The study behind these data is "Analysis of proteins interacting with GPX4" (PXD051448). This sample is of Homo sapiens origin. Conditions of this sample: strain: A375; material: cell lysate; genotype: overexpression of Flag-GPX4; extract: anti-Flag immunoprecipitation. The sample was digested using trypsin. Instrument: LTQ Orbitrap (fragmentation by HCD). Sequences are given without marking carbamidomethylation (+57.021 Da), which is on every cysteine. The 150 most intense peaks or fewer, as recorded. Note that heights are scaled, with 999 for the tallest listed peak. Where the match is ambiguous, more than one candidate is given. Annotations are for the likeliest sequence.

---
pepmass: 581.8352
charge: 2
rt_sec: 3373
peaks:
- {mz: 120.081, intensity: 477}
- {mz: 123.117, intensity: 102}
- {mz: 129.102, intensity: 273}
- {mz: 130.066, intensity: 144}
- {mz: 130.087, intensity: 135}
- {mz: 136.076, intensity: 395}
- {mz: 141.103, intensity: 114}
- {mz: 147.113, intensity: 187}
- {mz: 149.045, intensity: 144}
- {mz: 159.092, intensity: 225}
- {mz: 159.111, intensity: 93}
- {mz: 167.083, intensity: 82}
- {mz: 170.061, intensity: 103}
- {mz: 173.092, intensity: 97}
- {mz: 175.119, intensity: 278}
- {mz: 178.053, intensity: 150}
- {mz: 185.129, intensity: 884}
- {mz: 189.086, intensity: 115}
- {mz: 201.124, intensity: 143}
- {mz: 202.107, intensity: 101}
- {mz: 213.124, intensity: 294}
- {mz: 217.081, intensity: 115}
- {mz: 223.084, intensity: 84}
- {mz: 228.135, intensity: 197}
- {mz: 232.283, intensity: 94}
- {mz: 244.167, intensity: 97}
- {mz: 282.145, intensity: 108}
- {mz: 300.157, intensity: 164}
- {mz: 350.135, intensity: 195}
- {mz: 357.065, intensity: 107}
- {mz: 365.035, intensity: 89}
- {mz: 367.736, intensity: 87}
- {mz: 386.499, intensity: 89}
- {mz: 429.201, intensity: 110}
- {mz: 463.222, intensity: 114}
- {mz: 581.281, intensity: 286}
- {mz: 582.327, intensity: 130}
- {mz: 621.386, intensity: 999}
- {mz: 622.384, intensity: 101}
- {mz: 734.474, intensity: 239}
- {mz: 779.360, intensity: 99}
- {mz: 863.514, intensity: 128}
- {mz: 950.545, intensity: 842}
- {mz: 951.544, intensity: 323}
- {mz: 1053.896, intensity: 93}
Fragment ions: 175.119 y1+ +R | 621.386 y5+ | 734.474 y6+ +L | 367.736 y6++ | 863.514 y7+ +E | 950.545 y8+ +S | 213.124 b2+ +[Delta:H(2)C(2)]-SV | 300.157 b3+ +S | 429.201 b4+ +E | 282.145 b3-H2O+ | 185.129 a2+ | 189.086 internal SE-CO | 217.081 internal SE | 622.384 y5+ 13C | 951.544 y8+ 13C
Plausible peptides:
- [Delta:H(2)C(2)]-SVSELPIVHR [medium]
Precursor neutral mass: 1161.656 Da